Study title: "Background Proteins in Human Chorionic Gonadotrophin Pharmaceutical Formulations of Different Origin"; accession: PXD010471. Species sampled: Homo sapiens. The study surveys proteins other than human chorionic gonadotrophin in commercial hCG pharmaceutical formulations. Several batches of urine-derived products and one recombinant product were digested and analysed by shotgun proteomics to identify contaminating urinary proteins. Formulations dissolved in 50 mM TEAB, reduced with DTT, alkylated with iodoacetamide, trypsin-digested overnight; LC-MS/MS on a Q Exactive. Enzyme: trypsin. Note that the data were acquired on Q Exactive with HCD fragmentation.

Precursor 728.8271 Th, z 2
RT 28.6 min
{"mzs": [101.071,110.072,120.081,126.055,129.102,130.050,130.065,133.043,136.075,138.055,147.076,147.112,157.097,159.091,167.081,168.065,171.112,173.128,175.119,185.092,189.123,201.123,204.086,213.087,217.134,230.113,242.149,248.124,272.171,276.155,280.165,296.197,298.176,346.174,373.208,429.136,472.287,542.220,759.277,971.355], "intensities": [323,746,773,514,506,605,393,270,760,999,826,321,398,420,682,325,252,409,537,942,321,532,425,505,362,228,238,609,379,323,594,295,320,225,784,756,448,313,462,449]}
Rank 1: MC(+57.02)HIGC(+57.02)PDIPSLG (0.99)
Molecular formula: C60H97N17O19S3
Theoretical neutral mass: 1455.6309 Da
Error: +6.0 ppm
Matched intensity: 29%
Bond coverage: 7 of 12
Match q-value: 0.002
Specificity: one end was not made by the enzyme
Residues whose order the peaks leave open: M1-H3, G5-C6, P7-D8, L12-G13
Fragment matches:
m/z 373.208: y4
m/z 429.136: b3
m/z 110.072: Imm-H
m/z 280.165: int IPS-H2O
m/z 759.277: b6
m/z 971.355: b8
m/z 276.155: y3
m/z 189.123: y2
m/z 298.176: int IPS
m/z 542.220: b4
m/z 133.043: Imm-C(cam)
m/z 171.112: y2-H2O